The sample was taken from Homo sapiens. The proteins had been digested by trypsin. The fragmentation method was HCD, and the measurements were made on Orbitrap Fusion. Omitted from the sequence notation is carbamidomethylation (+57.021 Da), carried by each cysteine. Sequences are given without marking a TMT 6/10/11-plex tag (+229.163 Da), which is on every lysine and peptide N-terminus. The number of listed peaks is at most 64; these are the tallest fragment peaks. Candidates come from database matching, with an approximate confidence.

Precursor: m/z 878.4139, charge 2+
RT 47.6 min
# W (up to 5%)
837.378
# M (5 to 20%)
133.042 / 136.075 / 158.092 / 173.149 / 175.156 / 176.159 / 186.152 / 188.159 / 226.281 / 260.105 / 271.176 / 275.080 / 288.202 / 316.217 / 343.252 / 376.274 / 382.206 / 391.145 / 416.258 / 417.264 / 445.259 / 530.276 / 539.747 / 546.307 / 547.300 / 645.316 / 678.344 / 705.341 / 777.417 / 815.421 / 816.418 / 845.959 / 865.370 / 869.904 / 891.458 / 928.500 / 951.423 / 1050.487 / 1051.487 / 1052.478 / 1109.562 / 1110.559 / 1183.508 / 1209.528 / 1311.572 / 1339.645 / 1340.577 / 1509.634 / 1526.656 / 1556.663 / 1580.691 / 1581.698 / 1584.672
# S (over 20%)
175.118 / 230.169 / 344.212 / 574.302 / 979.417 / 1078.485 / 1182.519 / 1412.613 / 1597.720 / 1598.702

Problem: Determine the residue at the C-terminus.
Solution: Arginine (R).

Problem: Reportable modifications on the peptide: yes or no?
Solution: None to report.

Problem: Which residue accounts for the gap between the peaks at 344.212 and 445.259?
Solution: The spacing of 101.047 matches threonine (T), whose residue mass is 101.048.

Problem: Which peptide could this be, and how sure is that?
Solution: NTEMCNVMMQLR
Reliability: 99%

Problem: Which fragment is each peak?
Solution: cleaved tag = 230.169 | y1 = 175.118 | b6 = 979.417 | b3 = 574.302 | b1 = 344.212 | b7 = 1078.485 | y9 = 1182.519 | y11 = 1412.613 | y8 = 1051.487 | b8 = 1209.528 | b4 = 705.341 | precursor-NH3++ = 869.904 | y1-NH3 = 158.092 | b11 = 1581.698 | y6 = 777.417 | b5 = 865.370 | a1 = 316.217 | a2 = 417.264 | b9 = 1340.577 | y5 = 678.344 | y10 = 1311.572 | y3 = 416.258 | b2 = 445.259 | a7 = 1050.487 | a3 = 546.307 | y2-NH3 = 271.176 | y7 = 891.458 | y4 = 547.300 | y4-NH3 = 530.276 | internal MQ = 260.105 | internal CN = 275.080 | internal MMQ = 391.145 | a6 = 951.423 | y2 = 288.202 | imm(C(cam)) = 133.042 | a5 = 837.378

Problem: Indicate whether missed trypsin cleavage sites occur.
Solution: Zero.